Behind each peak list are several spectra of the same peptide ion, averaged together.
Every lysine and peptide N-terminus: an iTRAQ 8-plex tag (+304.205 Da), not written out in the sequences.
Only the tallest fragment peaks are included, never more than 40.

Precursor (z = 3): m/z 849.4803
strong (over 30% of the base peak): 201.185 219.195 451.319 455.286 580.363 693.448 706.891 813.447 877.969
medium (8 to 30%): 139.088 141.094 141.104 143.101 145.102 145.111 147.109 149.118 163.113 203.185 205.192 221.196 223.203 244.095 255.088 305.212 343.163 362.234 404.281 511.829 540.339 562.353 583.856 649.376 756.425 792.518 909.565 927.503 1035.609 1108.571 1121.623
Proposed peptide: GKDLGSMDVNEVIEK (confidence 0.99)
Explained intensity: 56%; Bond coverage: 13 of 14; Protein match: Threonine--tRNA ligase (thrS, P0A8M3); Location: 613-627; Residues the ladder does not order: K2-D3
Ion assignments:
451.319  y1
580.363  y2
693.448  y3
792.518  y4
1035.609  y6
362.234  b1
909.565  b3
455.286  b3^2
511.829  b4^2
540.339  b5^2
583.856  b6^2
649.376  b7^2
706.891  b8^2
756.425  b9^2
813.447  b10^2
877.969  b11^2
927.503  b12^2
562.353  y2-18
244.095  internal NE
343.163  internal VNE
305.212  whole tag

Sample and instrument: Sample source (organism): Escherichia coli. Fragmentation was done with HCD.